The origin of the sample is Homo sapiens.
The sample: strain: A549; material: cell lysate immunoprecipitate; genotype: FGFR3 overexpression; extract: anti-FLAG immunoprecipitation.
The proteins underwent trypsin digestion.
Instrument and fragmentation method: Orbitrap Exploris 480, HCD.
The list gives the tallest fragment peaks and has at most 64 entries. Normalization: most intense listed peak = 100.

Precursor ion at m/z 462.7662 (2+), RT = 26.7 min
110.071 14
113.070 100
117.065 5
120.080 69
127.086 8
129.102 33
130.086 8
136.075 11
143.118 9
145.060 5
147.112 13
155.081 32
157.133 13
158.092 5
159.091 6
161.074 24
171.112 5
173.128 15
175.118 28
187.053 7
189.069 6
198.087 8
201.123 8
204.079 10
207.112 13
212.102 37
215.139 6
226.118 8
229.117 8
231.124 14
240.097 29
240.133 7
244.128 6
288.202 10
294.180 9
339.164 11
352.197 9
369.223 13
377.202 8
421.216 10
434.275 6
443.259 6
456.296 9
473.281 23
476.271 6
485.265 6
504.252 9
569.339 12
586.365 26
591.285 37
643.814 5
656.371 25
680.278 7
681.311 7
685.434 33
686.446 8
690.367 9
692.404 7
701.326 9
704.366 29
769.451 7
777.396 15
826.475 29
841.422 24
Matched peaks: y1 +R = 175.118, y2 +L = 288.202, y4 +GQ = 473.281, y5 +L = 586.365, y6 +V = 685.434, b2 +QE[-18.0106] = 240.097, b3 +V = 339.164, y1-17 = 158.092, y5-17 = 569.339, a2 = 212.102
Peptide: QE[-18.0106]VLGQLR
ID confidence: 0.85
Next best: PGLSSLPPR picked at isotope +1 [0.05]
Molecular formula: C40H69N13O12; Precursor mass error: -1.1 ppm; Intensity explained: 22%; Bonds covered: 5 of 7; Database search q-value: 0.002; From protein: E3 ubiquitin-protein ligase TRIM56 (TRIM56, Q9BRZ2); Position in protein: 271-278; Organism: Homo sapiens; Precursor neutral mass: 923.518 Da; Order taken from the database: Q1-E2, G5-Q6